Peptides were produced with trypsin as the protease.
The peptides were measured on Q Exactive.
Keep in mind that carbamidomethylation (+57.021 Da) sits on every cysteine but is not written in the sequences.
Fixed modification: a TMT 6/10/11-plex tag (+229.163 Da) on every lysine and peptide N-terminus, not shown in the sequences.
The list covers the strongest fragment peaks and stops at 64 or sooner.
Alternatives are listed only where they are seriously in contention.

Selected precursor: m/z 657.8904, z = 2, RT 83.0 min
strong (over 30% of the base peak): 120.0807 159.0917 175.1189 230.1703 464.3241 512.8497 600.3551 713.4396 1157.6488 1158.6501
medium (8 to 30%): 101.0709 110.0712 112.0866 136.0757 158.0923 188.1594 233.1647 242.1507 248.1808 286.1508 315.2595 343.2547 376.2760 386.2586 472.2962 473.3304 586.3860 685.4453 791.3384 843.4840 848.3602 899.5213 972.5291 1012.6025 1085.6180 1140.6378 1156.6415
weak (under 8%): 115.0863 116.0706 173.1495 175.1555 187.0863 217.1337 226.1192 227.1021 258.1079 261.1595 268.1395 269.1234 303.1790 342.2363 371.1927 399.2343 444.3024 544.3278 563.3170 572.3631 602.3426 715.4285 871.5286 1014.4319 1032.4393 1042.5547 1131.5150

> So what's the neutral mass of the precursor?
1313.766 Da, obtained as 2 × (m/z − 1.00728).

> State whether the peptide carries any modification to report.
No, there is none to report.

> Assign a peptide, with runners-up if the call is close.
LEQLWLQR
Match confidence: confident, 99%

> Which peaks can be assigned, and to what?
immonium Q at 101.0709; immonium R-NH3 at 112.0866; y1-NH3 at 158.0923; immonium W at 159.0917; y1 at 175.1189; whole tag at 230.1703; y2-NH3 at 286.1508; y2 at 303.1790; a1 at 315.2595; b1 at 343.2547; int. EQL at 371.1927; y3-NH3 at 399.2343; a2 at 444.3024; b2 at 472.2962; a3 at 572.3631; b3 at 600.3551; y4 at 602.3426; a4 at 685.4453; b4 at 713.4396; y5 at 715.4285; y6 at 843.4840; a5 at 871.5286; b5 at 899.5213; y7 at 972.5291; b6 at 1012.6025

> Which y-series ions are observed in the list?
y1, y2, y4, y5, y6 and y7.

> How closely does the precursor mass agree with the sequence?
Calculation gives m/z 657.8902, hence an error of +0.3 ppm.